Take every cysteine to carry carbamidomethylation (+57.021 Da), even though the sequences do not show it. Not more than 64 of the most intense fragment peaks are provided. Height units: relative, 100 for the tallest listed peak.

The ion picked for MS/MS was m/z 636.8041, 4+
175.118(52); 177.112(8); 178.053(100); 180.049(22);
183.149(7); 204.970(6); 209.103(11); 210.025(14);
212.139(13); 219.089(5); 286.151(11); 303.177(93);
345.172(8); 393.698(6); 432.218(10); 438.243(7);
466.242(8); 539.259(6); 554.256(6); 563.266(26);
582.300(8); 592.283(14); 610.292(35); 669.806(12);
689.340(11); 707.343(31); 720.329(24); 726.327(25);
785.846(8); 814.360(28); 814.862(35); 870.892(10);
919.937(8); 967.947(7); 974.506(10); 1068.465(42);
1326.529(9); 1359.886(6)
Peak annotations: y1 at 175.12 | y2 at 303.18 | y3 at 432.22 | y4 at 563.27 | y5 at 726.33 | y8 at 1068.47 | y10++ at 669.81 | y11++ at 720.33 | y12++ at 785.85 | y13++ at 814.36 | y14++ at 870.89 | y16++ at 967.95 | b6 at 539.26 | b7 at 610.29 | b8 at 707.34 | b11 at 974.51 | y2-NH3 at 286.15 | b7-H2O at 592.28 | b8-H2O at 689.34 | b8-H2O++ at 345.17 | b9-H2O++ at 393.70 | a7 at 582.30 | int. HA at 209.10 | y13++ iso1 at 814.86
Shortlist:
1. SGSGLHAPPLGMTNRPNMYMEQR | 0.99
PTMs: none
Calculated monoisotopic mass: 2543.1832 Da
Mass error: +1.6 ppm
Explained intensity: 70%
Protein: Eukaryotic translation initiation factor 4E nuclear import factor 1 S homeolog isoform X1 (eif4enif1.S, A0A8J1LRY4)
Protein positions: 920-942
Species: Xenopus laevis

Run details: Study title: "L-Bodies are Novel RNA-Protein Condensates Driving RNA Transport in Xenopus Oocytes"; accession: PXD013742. This sample is of Xenopus laevis origin. Sample conditions: material: oocyte lysate, cross-linked, size-exclusion void-volume fractions; time: stage II oocyte. The proteins underwent trypsin digestion. Source instrument: Q Exactive.